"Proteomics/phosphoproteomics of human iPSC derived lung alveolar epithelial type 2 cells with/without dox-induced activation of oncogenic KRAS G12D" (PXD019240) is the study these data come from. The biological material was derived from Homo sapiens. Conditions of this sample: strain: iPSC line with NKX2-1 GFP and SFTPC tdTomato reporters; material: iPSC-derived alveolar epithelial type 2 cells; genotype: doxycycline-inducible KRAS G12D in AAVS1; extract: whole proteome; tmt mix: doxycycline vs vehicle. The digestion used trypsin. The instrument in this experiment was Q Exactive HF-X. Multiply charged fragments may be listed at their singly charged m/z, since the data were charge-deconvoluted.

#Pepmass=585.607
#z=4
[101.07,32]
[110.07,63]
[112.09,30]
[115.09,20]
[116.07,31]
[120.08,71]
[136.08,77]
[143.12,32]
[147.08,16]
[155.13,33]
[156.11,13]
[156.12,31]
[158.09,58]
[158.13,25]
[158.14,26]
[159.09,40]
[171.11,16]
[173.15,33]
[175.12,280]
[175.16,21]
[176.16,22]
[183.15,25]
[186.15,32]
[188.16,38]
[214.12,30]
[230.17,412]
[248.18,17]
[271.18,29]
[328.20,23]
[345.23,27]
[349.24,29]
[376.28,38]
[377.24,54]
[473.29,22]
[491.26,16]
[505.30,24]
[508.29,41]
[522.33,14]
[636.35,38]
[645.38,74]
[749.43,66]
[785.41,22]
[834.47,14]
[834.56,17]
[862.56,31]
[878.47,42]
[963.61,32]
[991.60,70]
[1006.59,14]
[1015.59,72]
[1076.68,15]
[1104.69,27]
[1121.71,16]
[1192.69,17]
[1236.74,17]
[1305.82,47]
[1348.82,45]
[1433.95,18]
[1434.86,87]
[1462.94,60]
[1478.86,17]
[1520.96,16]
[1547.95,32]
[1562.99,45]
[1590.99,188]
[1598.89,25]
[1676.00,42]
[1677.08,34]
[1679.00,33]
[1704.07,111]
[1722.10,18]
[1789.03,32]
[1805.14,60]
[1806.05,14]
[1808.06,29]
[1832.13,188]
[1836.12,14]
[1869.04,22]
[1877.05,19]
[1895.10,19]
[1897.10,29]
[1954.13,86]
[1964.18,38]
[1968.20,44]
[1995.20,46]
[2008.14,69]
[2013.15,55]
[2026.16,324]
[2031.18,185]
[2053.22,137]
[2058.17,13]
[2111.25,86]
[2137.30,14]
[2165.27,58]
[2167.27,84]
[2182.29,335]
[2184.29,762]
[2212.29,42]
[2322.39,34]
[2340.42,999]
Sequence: [TMT6plex]-FQK[TMT6plex]ELK[TMT6plex]EIQYGIR
Reliability: 0.99
Modifications: a TMT 6/10/11-plex tag on the N-terminus, a TMT 6/10/11-plex tag on K3 and a TMT 6/10/11-plex tag on K6
Chemical formula: C100[13C]12H182N23[15N]3O27
Theoretical neutral mass: 2338.3981 Da
Intensity explained: 31%
Bonds covered: 11 of 12
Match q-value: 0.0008
Precursor neutral mass: 2338.399 Da
Ions assigned: imm Q = 101.07 | imm R-NH3 = 112.09 | imm F = 120.08 | imm Y = 136.08 | y1-NH3 = 158.09 | y1 = 175.12 | whole tag = 230.17 | y2-NH3 = 271.18 | y3-NH3 = 328.20 | y3 = 345.23 | a1 = 349.24 | b1 = 377.24 | y4-NH3 = 491.26 | b2 = 505.30 | y4 = 508.29 | y5 = 636.35 | y6 = 749.43 | a3 = 834.56 | b3 = 862.56 | y7 = 878.47 | a4 = 963.61 | b4 = 991.60 | a5 = 1076.68 | b5 = 1104.69 | y9 = 1348.82 | a7 = 1562.99 | b7 = 1590.99 | b8 = 1704.07 | b9 = 1832.13 | b10 = 1995.20